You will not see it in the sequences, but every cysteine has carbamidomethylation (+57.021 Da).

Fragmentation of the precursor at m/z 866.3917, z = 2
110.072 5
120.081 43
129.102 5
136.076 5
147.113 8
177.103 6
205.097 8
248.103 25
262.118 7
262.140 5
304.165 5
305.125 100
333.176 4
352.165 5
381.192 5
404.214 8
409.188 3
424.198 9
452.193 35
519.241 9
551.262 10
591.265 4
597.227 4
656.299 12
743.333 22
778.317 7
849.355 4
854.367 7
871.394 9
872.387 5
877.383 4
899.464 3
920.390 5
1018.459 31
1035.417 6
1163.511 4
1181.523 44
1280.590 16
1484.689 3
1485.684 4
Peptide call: (+43.01)-GFGFVYFQSHDAADK, 90%
Molecular formula: C80H106N20O24
Precursor mass error: -0.0 ppm
Explained intensity: 90%
Backbone bonds with an ion: 13 of 14
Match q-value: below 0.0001
Protein: Heterogeneous nuclear ribonucleoprotein A0 (Hnrnpa0, Q9CX86)
Organism: Mus musculus
Measured neutral mass: 1730.769 Da
Order taken from the database: G1-F2
Assigned peaks:
110.072  immonium H
120.081  immonium F
129.102  y1-H2O
136.076  immonium Y
147.113  y1
177.103  internal FG-CO
205.097  internal FG
248.103  b2
262.140  y2
304.165  internal GFV
305.125  b3
333.176  y3
352.165  internal FGF
404.214  y4
424.198  a4
452.193  b4
519.241  y5
551.262  b5
591.265  y10++
656.299  y6
743.333  y7
854.367  y8-NH3
871.394  y8
1018.459  y9
1163.511  y10-H2O
1181.523  y10
1280.590  y11
1484.689  y13
1485.684  y13 isotope

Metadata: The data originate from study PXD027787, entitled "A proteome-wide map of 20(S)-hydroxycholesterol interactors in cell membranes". Species sampled: Mus musculus. Sample conditions: strain: NIH3T3; material: cell lysate; extract: biotinylated 20(S)-hydroxycholesterol probe pulldown. Enzyme: trypsin. The technique used to fragment the peptides was HCD.